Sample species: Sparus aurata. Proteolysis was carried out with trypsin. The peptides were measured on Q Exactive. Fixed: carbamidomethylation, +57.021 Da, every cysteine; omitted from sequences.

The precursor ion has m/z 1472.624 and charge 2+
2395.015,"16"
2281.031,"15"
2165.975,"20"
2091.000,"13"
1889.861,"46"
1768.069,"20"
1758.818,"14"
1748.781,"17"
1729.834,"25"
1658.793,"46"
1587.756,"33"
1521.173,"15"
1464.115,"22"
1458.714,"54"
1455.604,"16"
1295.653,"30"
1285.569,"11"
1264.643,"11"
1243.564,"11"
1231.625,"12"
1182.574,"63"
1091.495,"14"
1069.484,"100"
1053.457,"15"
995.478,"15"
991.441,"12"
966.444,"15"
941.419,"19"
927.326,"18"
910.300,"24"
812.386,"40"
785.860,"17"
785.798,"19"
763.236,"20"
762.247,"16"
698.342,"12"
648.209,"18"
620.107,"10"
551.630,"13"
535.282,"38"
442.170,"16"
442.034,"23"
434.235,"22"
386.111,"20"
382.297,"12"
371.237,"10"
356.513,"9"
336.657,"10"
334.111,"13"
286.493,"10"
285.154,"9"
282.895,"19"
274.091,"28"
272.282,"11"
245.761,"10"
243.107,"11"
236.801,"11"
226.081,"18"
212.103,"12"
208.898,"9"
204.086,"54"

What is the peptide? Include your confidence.
QNCFDDFQCAAEYLIQENYTTASR
ID confidence: 99%

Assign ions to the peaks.
mz,ion
226.081,b2-NH3
243.107,b2
386.111,b3-NH3
434.235,y4
535.282,y5
648.209,b5-NH3
698.342,y6
762.247,b6-H2O
763.236,b6-NH3
812.386,y7
910.300,b7-NH3
927.326,b7
941.419,y8
1069.484,y9
1182.574,y10
1295.653,y11
1458.714,y12
1464.115,prec-NH3 2+
1587.756,y13
1658.793,y14
1729.834,y15
1889.861,y16

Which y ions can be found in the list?
y4, y5, y6, y7, y8, y9, y10, y11, y12, y13, y14, y15 and y16.

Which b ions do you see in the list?
b2 and b7.